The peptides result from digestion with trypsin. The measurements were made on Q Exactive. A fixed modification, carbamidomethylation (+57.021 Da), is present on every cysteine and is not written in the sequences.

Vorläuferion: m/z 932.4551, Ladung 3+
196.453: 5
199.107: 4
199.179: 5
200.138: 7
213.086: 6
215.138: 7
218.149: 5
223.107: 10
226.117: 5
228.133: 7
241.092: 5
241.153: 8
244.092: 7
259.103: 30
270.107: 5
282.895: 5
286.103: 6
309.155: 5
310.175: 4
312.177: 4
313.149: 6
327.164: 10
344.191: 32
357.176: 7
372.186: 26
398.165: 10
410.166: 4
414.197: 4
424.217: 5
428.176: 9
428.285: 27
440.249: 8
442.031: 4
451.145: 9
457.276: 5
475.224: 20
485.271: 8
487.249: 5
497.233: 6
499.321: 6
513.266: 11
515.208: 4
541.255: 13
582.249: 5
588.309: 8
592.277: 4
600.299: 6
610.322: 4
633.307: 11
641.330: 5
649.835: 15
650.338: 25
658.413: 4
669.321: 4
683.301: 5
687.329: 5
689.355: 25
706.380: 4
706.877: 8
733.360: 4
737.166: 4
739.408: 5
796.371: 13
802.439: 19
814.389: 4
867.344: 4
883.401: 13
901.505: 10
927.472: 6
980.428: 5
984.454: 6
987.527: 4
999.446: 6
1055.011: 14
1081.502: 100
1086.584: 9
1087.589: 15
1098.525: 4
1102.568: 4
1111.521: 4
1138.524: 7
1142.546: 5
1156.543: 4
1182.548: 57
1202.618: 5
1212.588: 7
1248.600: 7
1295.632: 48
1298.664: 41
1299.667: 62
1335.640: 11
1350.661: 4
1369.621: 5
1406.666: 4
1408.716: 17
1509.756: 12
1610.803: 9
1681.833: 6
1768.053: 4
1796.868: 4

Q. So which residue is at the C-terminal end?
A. Arginine (R).

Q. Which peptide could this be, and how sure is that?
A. {"GSNILDSPAGSDATTIITPTSYSSFHR": "99%"}

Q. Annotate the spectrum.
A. y2 312.177 | y5 633.307 | y6 796.371 | y7 883.401 | y8 984.454 | y9 1081.502 | y9++ 541.255 | y10 1182.548 | y11 1295.632 | y12 1408.716 | y13 1509.756 | y14 1610.803 | y15 1681.833 | y16 1796.868 | y20++ 1055.011 | y21++ 1098.525 | y23++ 1212.588 | b3 259.103 | b4 372.186 | b5 485.271 | b6 600.299 | b7 687.329 | b3-H2O 241.092 | b7-H2O 669.321 | b15-H2O 1369.621 | a4 344.191 | a5 457.276 | int. PAG 226.117 | int. SPAG 313.149 | int. PAGSD 428.176